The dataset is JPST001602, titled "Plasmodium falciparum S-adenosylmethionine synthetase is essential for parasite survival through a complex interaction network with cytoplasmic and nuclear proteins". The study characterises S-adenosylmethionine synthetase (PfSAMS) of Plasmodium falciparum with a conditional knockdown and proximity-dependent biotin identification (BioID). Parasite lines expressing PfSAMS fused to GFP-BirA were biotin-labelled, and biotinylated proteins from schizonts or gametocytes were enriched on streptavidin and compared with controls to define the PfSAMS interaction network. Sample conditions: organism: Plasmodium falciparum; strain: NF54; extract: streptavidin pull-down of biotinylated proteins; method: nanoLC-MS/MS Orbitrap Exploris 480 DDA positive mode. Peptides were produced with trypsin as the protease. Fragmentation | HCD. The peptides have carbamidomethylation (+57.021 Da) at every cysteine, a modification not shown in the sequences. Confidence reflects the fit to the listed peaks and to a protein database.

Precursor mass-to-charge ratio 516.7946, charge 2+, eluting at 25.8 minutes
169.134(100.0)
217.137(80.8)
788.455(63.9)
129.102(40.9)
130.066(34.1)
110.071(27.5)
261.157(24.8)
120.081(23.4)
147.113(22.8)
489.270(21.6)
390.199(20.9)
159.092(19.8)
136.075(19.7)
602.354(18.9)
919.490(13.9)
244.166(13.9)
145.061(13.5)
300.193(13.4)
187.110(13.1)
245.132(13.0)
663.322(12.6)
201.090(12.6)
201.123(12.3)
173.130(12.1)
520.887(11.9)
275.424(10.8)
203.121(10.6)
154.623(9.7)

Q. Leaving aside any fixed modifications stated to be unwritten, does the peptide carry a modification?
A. No.

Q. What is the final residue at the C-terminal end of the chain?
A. Lysine, symbol K.

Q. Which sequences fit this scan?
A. LMSVIVENK (very high, 99%)

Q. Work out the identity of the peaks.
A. 147.113: y1, 261.157: y2, 390.199: y3, 489.270: y4, 602.354: y5, 788.455: y7, 919.490: y8, 245.132: b2, 129.102: y1-H2O, 217.137: a2, 187.110: int(SV), 300.193: int(SVI)